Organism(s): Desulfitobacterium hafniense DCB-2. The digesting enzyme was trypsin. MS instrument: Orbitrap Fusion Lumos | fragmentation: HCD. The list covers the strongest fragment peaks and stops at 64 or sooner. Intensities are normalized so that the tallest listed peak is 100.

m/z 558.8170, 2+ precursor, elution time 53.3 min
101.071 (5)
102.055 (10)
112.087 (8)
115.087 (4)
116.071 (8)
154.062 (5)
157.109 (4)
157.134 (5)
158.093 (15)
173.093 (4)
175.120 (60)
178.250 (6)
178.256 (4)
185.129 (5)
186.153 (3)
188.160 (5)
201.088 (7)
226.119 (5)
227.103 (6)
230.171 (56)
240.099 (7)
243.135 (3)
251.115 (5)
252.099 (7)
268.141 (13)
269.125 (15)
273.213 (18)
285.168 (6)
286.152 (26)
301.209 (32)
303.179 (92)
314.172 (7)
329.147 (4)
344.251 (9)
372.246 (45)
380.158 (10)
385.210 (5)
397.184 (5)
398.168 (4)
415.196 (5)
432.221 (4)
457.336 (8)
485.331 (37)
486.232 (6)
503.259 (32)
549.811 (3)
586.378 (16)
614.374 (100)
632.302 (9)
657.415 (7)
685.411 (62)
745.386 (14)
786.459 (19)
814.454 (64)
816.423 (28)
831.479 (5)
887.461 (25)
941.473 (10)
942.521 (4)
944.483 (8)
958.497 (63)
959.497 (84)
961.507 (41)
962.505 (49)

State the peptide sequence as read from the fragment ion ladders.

Precursor m/z 558.8170 at 2+ works out to 1115.619 Da neutral mass.

The y ladder begins at 19.018 (water plus a proton) and is read from the C-terminus:
y1 175.120: +156.102 = R
y2 303.179: +128.059 = Q
y3 432.221: +129.042 = E
y4 503.259: +71.038 = A
y5 632.302: +129.043 = E
y6 745.386: +113.084 = L/I
y7 816.423: +71.037 = A
Final y -> MH+: 300.20 = A with the terminal +229.16

b ions read from the N-terminal end; the starting point is a proton (1.007):
b1 301.209: +300.202 = A with the terminal +229.16
b2 372.246: +71.037 = A
b3 485.331: +113.085 = L/I
b4 614.374: +129.043 = E
b5 685.411: +71.037 = A
b6 814.454: +129.043 = E
b7 942.521: +128.067 = Q
Whole peptide (MH+, less water) minus the last b ion: 156.10 = R

It matches (tmt)-AALEAEQR, which is 1115.614 Da by calculation. Caveat: nothing in these steps tells L from I.

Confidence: 99%
Matched peaks:
imm. Q	101.071
imm. E	102.055
imm. R-NH3	112.087
y1-H2O	157.109
internal-AL-CO	157.134
y1-NH3	158.093
internal-EA-CO	173.093
y1	175.120
internal-AL	185.129
internal-EA	201.088
whole tag	230.171
internal-LE	243.135
a1	273.213
y2-H2O	285.168
y2-NH3	286.152
b1	301.209
y2	303.179
internal-ALE	314.172
internal-AEQ	329.147
a2	344.251
b2	372.246
internal-ALEA	385.210
y3-NH3	415.196
y3	432.221
a3	457.336
b3	485.331
y4-NH3	486.232
y4	503.259
precursor-H2O^2	549.811
a4	586.378
b4	614.374
y5	632.302
a5	657.415
b5	685.411
y6	745.386
a6	786.459
b6	814.454
y7	816.423
b7	942.521